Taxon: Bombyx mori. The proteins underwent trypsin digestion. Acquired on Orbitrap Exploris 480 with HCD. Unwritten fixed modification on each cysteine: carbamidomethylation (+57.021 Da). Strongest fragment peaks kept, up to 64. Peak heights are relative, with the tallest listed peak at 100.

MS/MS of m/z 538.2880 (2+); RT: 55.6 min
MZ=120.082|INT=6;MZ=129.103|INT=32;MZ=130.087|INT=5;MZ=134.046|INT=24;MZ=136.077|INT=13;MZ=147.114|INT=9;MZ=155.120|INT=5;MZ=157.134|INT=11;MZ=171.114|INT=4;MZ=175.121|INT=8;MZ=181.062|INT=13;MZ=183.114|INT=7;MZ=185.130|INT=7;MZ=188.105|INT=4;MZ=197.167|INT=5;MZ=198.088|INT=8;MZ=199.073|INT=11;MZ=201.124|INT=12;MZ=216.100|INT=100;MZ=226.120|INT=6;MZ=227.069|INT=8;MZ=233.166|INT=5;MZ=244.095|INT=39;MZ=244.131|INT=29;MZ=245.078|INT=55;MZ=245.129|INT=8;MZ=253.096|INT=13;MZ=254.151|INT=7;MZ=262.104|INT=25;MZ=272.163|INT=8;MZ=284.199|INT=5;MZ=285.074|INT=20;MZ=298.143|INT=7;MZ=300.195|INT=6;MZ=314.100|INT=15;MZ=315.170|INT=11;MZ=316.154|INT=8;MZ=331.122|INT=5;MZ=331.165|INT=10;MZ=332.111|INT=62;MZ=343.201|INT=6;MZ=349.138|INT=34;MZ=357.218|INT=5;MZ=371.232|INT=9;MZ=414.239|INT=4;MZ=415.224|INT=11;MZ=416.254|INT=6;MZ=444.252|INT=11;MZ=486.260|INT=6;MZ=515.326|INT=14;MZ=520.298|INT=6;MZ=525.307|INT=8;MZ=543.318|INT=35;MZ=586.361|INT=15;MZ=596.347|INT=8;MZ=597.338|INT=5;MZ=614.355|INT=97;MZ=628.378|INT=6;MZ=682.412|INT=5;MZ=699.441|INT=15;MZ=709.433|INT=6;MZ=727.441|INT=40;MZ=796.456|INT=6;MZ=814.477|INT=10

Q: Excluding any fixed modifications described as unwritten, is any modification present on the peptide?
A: No, there is none to report.

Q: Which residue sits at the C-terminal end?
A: It is aspartate (D).

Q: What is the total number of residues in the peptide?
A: Residue count: 10.

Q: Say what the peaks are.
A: y1 134.046 | y2 262.104 | y3 349.138 | b2 244.131 | b3 331.165 | b4 444.252 | b5 543.318 | b5^2 272.163 | b6 614.355 | b7 727.441 | b8 814.477 | y2-H2O 244.095 | y2-NH3 245.078 | y3-NH3 332.111 | b2-H2O 226.120 | b5-H2O 525.307 | b6-H2O 596.347 | b7-H2O 709.433 | b8-H2O 796.456 | a4 416.254 | a5 515.326 | a6 586.361 | a7 699.441 | int(AI-CO) 157.134 | int(VA) 171.114 | int(SL-H2O) 183.114 | int(AI) 185.130 | int(SQ-CO) 188.105 | int(SQ-H2O) 198.088 | int(SL) 201.124 | int(SQ) 216.100 | int(LVA) 284.199 | int(DSL-H2O) 298.143 | int(SLV) 300.195 | int(DSL) 316.154 | int(SLVA) 371.232 | int(DSLV) 415.224

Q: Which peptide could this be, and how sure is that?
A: KDSLVAISQD, firm, 99%

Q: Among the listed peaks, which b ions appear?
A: b2, b3, b4, b5, b6, b7 and b8.

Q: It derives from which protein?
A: Vitellogenin (VG, Q27309), residues 1058 to 1067 (shared; other genes: 1).

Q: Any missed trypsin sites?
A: Uncut after K1; total 1.

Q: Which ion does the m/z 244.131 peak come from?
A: That's b2 at m/z 244.131, in other words the first 2 residues (KD), charge 1+.